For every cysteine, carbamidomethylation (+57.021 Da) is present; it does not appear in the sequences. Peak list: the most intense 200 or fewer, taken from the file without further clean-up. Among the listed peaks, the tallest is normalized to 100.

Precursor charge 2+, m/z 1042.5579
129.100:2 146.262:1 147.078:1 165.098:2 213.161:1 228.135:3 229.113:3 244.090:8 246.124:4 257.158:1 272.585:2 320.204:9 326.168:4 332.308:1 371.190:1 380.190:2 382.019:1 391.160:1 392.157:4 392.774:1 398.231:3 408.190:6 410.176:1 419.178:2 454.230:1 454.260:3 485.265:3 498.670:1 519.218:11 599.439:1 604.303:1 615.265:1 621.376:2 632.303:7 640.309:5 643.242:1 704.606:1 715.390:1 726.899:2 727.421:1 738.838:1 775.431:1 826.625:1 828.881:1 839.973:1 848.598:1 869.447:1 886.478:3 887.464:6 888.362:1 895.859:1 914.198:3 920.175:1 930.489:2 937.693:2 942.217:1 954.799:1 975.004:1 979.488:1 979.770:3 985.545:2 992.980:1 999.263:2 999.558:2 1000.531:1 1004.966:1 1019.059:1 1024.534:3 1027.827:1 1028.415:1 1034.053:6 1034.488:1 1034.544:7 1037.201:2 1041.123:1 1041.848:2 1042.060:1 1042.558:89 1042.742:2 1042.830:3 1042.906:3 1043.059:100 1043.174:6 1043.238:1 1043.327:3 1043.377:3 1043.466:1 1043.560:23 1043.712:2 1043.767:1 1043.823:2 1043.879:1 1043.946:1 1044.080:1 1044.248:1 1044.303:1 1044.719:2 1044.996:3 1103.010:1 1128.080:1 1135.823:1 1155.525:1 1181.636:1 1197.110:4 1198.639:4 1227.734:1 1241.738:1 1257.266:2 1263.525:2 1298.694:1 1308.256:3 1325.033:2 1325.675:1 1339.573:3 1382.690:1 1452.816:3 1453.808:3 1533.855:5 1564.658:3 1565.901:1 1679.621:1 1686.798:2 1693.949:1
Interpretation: NEFQIPDLKIPEFQLPR (fair)
Peaks accounted for: 886.478 = y7 | 999.558 = y8 | 1452.816 = y12 | 1565.901 = y13 | 1693.949 = y14 | 985.545 = y16^2+ | 244.090 = b2 | 391.160 = b3 | 519.218 = b4 | 632.303 = b5 | 1198.639 = b10 | 869.447 = y7-NH3 | 604.303 = a5 | 1034.053 = precursor-NH3^2+ | 1042.558 = precursor^2+ | 326.168 = IPD internal | 454.230 = QIPD internal | 1453.808 = y12 iso1

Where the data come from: Digestion of the proteins employed trypsin. Spectra were acquired by CID fragmentation.